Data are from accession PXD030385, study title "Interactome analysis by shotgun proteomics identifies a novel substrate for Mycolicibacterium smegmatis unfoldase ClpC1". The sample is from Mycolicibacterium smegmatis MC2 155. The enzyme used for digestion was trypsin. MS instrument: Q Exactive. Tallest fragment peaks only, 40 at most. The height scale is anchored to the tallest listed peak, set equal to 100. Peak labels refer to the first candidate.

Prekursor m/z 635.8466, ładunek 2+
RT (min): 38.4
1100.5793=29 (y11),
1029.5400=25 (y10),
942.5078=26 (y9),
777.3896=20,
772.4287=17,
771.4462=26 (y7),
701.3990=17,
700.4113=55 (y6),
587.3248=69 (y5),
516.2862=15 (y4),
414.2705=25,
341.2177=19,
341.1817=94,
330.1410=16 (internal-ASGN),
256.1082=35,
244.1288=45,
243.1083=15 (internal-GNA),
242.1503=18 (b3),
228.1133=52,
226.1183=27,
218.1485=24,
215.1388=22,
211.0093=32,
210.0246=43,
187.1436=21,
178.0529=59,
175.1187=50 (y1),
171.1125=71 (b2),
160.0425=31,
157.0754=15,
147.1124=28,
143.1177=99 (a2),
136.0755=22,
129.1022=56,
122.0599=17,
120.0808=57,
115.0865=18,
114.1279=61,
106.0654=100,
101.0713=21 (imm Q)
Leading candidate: AVASGNAIAVQNR 99%
Mods: none; Elemental formula: C52H91N19O18; Calculated mass: 1269.6789 Da; Precursor error: -0.2 ppm; Explained intensity: 36%; Cleavages seen: 8 of 12; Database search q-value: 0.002; Source protein: ATPase (MSMEG_3596, A0QYB1); Residues: 509-521; Precursor neutral mass: 1269.679 Da; Order not fixed by the main ion series: A1-V2, G5-N6, V10-N12